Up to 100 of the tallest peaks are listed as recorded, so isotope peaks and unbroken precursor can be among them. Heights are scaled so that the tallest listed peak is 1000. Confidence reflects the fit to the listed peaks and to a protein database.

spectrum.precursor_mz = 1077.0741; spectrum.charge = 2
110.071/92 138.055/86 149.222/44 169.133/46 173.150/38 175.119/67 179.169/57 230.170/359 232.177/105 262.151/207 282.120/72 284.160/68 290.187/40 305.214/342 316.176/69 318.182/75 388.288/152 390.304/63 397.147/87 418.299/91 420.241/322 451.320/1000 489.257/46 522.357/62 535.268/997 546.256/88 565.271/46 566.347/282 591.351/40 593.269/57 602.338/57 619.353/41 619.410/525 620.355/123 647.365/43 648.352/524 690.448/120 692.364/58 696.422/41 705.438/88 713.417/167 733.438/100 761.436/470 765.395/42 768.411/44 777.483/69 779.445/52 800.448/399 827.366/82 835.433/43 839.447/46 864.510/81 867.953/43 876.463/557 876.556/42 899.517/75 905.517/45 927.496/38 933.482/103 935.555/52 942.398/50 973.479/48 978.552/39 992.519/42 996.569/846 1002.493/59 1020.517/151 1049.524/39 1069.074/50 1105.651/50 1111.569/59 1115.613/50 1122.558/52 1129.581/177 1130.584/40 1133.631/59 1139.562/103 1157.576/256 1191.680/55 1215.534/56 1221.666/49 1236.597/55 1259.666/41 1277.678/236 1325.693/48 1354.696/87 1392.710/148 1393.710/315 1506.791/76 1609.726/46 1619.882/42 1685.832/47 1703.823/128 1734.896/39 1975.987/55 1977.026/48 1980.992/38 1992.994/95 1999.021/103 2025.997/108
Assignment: [TMTpro]-DDILN[Deamidated]GSHPVSFDK[TMTpro] - 99%
Mods: a TMTpro tag on the N-terminus, deamidation on N5 and a TMTpro tag on K14 | Share of listed intensity explained: 60% | Taxon: Mus musculus | Stretches of unproven order: none
Annotated peaks:
451.320	y(1)
535.268	b(2)
996.569	y(6)
876.463	b(5)
648.352	b(3)
761.436	b(4)
800.448	y(4)
305.214	whole tag
420.241	b(1)
566.347	y(2)
1157.576	b(8)
1277.678	y(9)
1129.581	a(8)
713.417	y(3)
1020.517	b(7)
1392.710	y(10)
620.355	a(3)
933.482	b(6)
1139.562	b(8)-H2O
733.438	a(4)
110.071	imm H
546.256	internal-PVSFD
397.147	internal-N[Deamidated]GSH
899.517	y(5)
282.120	internal-GSH
284.160	internal-PVS
1133.631	y(7)
1115.613	y(7)-H2O
992.519	a(7)
1259.666	y(9)-H2O
1130.584	a(8) isotope
978.552	y(6)-H2O

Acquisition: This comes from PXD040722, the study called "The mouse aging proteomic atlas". Sample source (organism): Mus musculus. Recorded for this sample: strain: C57BL/6J; genotype: wild type; mixed in run: ages 6, 15, 24 and 30 months. The proteins had been digested by trypsin. The data come from Orbitrap Fusion Lumos.